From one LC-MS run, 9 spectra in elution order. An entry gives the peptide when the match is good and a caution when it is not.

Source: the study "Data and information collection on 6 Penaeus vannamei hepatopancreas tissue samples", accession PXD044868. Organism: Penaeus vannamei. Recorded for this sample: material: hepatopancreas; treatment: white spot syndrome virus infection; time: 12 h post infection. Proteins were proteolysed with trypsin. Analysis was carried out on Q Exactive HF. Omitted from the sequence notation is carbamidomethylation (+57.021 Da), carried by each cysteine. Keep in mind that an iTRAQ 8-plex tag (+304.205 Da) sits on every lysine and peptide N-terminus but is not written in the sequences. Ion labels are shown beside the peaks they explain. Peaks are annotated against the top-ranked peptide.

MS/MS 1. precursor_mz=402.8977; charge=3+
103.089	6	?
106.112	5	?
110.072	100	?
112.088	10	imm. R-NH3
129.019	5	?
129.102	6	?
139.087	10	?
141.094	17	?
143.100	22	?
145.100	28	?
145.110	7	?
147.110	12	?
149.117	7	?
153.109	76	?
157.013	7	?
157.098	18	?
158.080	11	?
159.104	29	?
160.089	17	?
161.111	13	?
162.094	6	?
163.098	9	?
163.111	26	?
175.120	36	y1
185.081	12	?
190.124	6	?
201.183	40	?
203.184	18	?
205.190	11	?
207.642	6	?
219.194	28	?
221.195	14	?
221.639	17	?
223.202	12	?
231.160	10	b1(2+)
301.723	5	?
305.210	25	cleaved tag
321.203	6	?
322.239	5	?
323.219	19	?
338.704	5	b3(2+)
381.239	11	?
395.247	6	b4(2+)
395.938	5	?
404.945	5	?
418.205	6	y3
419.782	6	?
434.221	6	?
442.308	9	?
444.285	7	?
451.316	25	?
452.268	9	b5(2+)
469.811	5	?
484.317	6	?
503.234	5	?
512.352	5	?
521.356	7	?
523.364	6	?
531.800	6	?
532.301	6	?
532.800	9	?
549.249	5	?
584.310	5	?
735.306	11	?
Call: RQSINER (confidence 0.90)
Mods: only the fixed ones | Formula: C42[13C]7H87N18[15N]O16 | Theoretical neutral mass: 1205.6783 Da | Share of listed intensity explained: 12% | Organism: Penaeus vannamei | Observed mass: 1205.671 Da

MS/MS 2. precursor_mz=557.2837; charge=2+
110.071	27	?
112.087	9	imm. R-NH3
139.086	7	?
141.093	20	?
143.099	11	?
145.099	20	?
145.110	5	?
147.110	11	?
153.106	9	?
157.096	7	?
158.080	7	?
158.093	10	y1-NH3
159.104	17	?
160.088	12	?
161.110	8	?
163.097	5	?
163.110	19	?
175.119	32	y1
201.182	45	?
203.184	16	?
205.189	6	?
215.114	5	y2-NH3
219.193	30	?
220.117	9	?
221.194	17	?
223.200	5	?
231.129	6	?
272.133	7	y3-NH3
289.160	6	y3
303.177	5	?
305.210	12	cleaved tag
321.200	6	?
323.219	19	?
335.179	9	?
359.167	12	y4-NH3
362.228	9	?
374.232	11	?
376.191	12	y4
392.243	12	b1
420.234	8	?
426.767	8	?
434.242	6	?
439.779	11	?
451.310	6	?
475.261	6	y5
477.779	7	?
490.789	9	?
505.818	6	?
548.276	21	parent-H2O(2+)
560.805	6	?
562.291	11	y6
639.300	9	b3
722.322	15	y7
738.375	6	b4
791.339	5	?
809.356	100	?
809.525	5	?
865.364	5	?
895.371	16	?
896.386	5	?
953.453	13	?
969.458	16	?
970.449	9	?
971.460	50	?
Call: SCSVSGGR (confidence 0.99)
Mods: only the fixed ones | Formula: C36[13C]7H76N15[15N]O16S | Theoretical neutral mass: 1112.5551 Da | Share of listed intensity explained: 22% | Organism: Penaeus vannamei | Observed mass: 1112.553 Da

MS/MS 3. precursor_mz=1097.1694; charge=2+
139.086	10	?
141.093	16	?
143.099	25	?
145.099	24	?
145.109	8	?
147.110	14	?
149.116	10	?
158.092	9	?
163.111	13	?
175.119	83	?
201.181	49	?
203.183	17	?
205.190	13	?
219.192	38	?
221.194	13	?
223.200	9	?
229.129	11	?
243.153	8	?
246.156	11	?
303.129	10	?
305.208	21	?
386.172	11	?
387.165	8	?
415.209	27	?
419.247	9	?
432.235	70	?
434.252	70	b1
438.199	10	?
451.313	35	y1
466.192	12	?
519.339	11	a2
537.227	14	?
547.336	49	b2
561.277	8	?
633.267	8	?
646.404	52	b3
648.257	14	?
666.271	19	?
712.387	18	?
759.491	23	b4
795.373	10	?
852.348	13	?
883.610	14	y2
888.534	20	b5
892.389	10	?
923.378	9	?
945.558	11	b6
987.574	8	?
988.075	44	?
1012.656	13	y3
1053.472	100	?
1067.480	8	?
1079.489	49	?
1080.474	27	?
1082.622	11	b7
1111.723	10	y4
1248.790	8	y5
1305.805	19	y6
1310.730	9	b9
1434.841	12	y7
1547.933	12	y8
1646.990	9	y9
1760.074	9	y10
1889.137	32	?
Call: EIVIEGHVEKK (confidence 0.99)
Mods: only the fixed ones | Formula: C78[13C]21H169N24[15N]3O27 | Theoretical neutral mass: 2192.3297 Da | Share of listed intensity explained: 29% | Organism: Penaeus vannamei | Observed mass: 2192.324 Da

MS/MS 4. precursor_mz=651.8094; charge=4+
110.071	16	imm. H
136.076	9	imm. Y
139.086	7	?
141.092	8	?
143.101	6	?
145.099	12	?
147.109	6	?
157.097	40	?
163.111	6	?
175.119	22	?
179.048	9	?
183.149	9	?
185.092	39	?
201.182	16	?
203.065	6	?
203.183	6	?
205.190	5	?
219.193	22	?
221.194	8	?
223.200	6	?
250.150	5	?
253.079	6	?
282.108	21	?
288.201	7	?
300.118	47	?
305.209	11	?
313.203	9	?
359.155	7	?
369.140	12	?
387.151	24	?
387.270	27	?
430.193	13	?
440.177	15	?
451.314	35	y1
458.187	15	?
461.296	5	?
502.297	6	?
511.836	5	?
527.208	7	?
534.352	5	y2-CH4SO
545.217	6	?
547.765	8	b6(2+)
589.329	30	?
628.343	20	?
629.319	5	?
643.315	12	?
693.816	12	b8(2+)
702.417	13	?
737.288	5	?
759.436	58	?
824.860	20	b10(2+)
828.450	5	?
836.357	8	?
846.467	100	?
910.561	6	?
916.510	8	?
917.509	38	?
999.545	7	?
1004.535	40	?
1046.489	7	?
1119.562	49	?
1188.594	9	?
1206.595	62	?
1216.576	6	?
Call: SYLCEHYEFDATDAM(+15.99)K (confidence 0.90)
Mods: oxidation on M15 | Formula: C100[13C]14H170N26[15N]2O37S2 | Theoretical neutral mass: 2603.2133 Da | Share of listed intensity explained: 10% | Observed mass: 2603.208 Da

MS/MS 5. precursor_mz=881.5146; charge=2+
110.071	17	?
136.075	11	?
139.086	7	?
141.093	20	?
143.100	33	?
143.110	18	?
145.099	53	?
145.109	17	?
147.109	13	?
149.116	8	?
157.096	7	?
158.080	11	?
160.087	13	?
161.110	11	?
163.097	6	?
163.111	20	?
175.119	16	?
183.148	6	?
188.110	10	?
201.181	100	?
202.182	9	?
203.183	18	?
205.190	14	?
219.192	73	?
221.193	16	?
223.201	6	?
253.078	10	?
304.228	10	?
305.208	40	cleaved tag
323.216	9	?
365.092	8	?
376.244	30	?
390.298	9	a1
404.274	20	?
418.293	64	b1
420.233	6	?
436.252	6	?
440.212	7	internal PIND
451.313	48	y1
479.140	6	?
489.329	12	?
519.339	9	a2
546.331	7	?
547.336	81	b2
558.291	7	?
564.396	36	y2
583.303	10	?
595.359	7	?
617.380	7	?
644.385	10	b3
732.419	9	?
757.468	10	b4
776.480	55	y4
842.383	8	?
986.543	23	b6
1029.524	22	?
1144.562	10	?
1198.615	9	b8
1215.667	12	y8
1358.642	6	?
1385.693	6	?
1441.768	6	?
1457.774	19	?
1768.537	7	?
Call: LEPINDPDLK (confidence 0.99)
Mods: only the fixed ones | Formula: C65[13C]14H132N18[15N]2O24 | Theoretical neutral mass: 1761.0134 Da | Share of listed intensity explained: 35% | Organism: Penaeus vannamei | Observed mass: 1761.015 Da

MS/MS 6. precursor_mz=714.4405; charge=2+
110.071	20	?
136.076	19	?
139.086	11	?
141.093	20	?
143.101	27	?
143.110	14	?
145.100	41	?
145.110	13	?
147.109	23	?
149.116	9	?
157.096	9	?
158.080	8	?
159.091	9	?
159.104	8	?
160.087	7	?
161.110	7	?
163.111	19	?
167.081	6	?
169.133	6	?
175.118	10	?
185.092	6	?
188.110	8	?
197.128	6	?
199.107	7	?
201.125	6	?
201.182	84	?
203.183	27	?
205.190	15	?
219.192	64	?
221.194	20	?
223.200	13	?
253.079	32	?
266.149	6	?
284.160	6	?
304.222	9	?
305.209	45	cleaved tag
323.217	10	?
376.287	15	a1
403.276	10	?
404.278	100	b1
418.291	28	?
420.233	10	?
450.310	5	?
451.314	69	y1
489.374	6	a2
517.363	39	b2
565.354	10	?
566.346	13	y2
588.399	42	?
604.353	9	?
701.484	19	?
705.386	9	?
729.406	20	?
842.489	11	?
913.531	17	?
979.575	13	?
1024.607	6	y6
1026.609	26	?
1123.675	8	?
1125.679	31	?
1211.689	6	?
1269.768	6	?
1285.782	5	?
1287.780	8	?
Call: VLIMTDK (confidence 0.60)
Observed mass: 1426.866 Da

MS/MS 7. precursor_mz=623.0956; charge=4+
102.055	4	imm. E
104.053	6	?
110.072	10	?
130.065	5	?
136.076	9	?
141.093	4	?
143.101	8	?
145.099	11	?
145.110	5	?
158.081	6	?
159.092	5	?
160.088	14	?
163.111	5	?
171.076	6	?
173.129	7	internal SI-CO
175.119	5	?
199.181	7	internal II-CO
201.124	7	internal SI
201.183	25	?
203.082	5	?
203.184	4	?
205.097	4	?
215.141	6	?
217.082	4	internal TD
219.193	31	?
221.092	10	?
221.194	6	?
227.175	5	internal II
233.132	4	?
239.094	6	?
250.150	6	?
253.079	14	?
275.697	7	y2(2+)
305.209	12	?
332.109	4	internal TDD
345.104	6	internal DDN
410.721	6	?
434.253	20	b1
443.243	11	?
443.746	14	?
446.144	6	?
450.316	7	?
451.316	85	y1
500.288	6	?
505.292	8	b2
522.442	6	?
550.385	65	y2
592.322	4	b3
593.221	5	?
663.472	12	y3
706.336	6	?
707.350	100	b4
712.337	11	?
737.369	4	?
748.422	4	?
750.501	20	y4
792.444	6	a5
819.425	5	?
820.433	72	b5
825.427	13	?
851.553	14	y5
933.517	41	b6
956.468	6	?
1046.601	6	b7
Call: EASDIILTDDNFTSIVK (confidence 0.99)
Mods: only the fixed ones | Formula: C96[13C]14H181N25[15N]2O37 | Theoretical neutral mass: 2488.3522 Da | Share of listed intensity explained: 59% | Organism: Penaeus vannamei | Observed mass: 2488.353 Da

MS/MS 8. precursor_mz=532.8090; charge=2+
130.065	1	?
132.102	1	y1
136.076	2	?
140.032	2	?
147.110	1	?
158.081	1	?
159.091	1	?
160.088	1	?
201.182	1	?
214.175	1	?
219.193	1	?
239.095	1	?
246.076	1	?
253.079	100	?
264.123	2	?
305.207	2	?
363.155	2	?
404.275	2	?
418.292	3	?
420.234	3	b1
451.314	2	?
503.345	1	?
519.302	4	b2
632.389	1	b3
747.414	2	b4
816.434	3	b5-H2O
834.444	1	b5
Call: DVLDSVL (confidence 0.90)
Mods: only the fixed ones | Formula: C40[13C]7H81N10[15N]O16 | Theoretical neutral mass: 1063.6068 Da | Share of listed intensity explained: 11% | Organism: Homo sapiens | Observed mass: 1063.603 Da

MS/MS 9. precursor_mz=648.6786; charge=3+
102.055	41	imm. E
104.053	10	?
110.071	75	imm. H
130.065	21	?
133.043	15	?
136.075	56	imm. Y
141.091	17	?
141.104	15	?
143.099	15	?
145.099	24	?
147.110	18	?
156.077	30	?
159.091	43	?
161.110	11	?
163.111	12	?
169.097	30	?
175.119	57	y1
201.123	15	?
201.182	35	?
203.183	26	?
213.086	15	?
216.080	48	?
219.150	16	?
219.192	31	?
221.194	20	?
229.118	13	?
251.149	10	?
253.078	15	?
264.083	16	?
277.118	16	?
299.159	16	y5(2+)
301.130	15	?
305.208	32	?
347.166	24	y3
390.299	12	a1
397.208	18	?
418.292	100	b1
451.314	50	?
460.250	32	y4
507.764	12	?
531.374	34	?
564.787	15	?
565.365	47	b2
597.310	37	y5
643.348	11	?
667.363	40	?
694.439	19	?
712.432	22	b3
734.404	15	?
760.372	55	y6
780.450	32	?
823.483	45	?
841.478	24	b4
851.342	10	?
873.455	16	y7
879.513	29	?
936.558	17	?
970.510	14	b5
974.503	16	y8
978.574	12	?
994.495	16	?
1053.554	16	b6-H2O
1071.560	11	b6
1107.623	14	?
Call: IFFEETIYHLGDR (confidence 0.99)
Mods: only the fixed ones | Formula: C84[13C]7H134N21[15N]O25 | Theoretical neutral mass: 1943.0096 Da | Share of listed intensity explained: 41% | Organism: Penaeus vannamei | Observed mass: 1943.014 Da